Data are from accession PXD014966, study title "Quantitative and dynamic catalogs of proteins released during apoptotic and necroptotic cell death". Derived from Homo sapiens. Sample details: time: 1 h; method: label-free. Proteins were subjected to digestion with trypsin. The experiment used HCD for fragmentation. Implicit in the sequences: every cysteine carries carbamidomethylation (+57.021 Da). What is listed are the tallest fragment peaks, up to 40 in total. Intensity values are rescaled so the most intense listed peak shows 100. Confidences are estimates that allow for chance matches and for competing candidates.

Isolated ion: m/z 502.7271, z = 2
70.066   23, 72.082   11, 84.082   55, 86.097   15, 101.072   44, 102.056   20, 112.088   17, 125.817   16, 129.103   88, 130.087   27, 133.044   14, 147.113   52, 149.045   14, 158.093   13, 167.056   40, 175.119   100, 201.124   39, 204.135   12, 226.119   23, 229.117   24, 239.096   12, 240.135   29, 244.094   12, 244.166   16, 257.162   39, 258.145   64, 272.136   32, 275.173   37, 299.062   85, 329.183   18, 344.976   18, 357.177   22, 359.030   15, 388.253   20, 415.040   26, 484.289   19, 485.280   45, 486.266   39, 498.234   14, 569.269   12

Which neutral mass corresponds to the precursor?
1003.440 Da, obtained as 2 × (m/z − 1.00728).

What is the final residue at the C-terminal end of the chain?
Lysine, written K.

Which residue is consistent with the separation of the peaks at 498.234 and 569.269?
The gap equals 71.035 and corresponds to alanine (A), which has a residue mass of 71.037.

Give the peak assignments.
147.113 y1 | 272.136 b2 | 498.234 b4 | 569.269 b5 | 129.103 y1-H2O | 130.087 y1-NH3 | 258.145 y2-H2O | 70.066 imm(P) | 84.082 imm(K-NH3) | 102.056 imm(E) | 112.088 imm(R-NH3) | 133.044 imm(C(cam))

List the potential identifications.
RDPEACEK (very high)

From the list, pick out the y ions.
y1.